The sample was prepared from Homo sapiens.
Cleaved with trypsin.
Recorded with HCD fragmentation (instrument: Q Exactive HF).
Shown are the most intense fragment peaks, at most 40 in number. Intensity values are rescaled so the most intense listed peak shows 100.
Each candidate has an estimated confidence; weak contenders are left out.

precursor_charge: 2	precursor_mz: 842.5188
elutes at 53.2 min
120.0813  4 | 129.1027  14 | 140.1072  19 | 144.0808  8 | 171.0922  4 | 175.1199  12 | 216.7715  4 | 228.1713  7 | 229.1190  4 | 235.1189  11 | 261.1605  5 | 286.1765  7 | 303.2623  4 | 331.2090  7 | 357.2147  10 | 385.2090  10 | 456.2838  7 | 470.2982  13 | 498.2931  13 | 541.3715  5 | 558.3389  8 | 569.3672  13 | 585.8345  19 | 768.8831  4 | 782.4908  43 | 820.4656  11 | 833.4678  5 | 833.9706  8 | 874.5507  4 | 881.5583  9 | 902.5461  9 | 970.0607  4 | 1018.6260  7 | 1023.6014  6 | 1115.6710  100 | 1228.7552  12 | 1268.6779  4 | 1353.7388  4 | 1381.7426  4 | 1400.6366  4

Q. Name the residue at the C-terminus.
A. Arginine (R)

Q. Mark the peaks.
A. 175.12 [y1], 228.17 [b2], 229.12 [EV internal], 235.12 [PH internal], 357.21 [b3], 456.28 [b4], 470.30 [KEVL internal], 541.37 [a5], 558.34 [y10^2+], 569.37 [b5], 782.49 [y7], 874.55 [a8], 881.56 [y8], 902.55 [b8], 1018.63 [y9], 1115.67 [y10], 1228.76 [y11]

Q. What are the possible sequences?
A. VKEVLPHVPLGVIQR [confident, 99%]